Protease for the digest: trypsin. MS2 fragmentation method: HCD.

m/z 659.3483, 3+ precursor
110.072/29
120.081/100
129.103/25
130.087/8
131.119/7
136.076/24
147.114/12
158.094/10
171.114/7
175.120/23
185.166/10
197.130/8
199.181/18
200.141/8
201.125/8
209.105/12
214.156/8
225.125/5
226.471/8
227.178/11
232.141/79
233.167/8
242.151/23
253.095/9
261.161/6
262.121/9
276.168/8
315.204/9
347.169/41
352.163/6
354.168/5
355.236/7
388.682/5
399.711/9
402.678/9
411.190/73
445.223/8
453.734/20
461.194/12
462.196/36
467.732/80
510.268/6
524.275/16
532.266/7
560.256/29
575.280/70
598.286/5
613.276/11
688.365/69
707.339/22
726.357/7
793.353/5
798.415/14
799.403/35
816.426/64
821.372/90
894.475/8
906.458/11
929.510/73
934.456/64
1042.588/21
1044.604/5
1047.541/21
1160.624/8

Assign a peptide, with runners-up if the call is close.
- AHHDVFNILLQLLDDGR, 99%

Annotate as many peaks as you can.
110.072: immonium H, 120.081: immonium F, 158.094: y1-NH3, 175.120: y1, 199.181: int(IL-CO), 209.105: b2, 214.156: int(LQ-CO), 227.178: int(IL), 232.141: y2, 242.151: int(LQ), 253.095: int(HD), 262.121: int(FN), 347.169: y3, 352.163: int(HDV), 354.168: b6 2+, 355.236: int(LLQ), 399.711: y7-H2O 2+, 402.678: b7-NH3 2+, 411.190: b7 2+, 461.194: b4, 462.196: y4, 467.732: b8 2+, 524.275: b9 2+, 532.266: a5, 560.256: b5, 575.280: y5, 688.365: y6, 798.415: y7-H2O, 799.403: y7-NH3, 816.426: y7, 821.372: b7, 906.458: a8, 929.510: y8, 934.456: b8, 1042.588: y9, 1047.541: b9, 1160.624: b10

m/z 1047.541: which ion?
At m/z 1047.541 the ion is b9, which denotes the first 9 residues (AHHDVFNIL), charge 1+.

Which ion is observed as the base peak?
The signal at m/z 120.081 corresponds to immonium F, namely the immonium ion of phenylalanine.

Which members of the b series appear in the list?
b2, b4, b5, b6, b7, b8, b9 and b10.